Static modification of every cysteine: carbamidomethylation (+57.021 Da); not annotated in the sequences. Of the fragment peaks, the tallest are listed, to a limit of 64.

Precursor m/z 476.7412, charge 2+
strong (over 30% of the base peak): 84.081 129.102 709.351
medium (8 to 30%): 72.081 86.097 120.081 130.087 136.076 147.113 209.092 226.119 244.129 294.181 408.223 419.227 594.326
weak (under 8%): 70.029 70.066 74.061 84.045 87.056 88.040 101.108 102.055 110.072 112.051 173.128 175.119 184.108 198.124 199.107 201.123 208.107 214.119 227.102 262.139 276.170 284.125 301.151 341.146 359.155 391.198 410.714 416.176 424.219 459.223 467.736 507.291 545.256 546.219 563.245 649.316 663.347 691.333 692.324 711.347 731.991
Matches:
* DKN[Deamidated]SVNFK: secure
Modifications: deamidation on N3
Error: +1.8 ppm
Share of listed intensity explained: 78%
Species: Homo sapiens
Residues whose order the peaks leave open: none
Peak annotations:
- 147.113: y1
- 294.181: y2
- 408.223: y3
- 507.291: y4
- 594.326: y5
- 709.351: y6
- 419.227: y7^2
- 244.129: b2
- 359.155: b3
- 545.256: b5
- 129.102: y1-H2O
- 130.087: y1-NH3
- 276.170: y2-H2O
- 391.198: y3-NH3
- 691.333: y6-H2O
- 692.324: y6-NH3
- 410.714: y7-NH3^2
- 226.119: b2-H2O
- 227.102: b2-NH3
- 341.146: b3-H2O
- 88.040: a1
- 467.736: prec-H2O^2
- 214.119: int(VN)
- 301.151: int(SVN)
- 416.176: int(N[Deamidated]SVN)
- 72.081: V immonium
- 84.081: K-NH3 immonium
- 87.056: N immonium
- 101.108: K immonium
- 120.081: F immonium

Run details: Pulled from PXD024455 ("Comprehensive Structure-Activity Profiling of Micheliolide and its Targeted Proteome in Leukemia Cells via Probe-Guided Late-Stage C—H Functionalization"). Organism: Homo sapiens. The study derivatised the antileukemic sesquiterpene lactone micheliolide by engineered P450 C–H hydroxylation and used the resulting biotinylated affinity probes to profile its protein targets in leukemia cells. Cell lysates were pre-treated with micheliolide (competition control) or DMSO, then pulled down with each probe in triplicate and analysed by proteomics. Recorded for this sample: strain: M9-ENL1; material: cell lysate; extract: neutravidin pull-down with biotinylated micheliolide probe. Proteins were subjected to digestion with trypsin. For these measurements the instrument was Q Exactive Plus and fragmentation was done by HCD.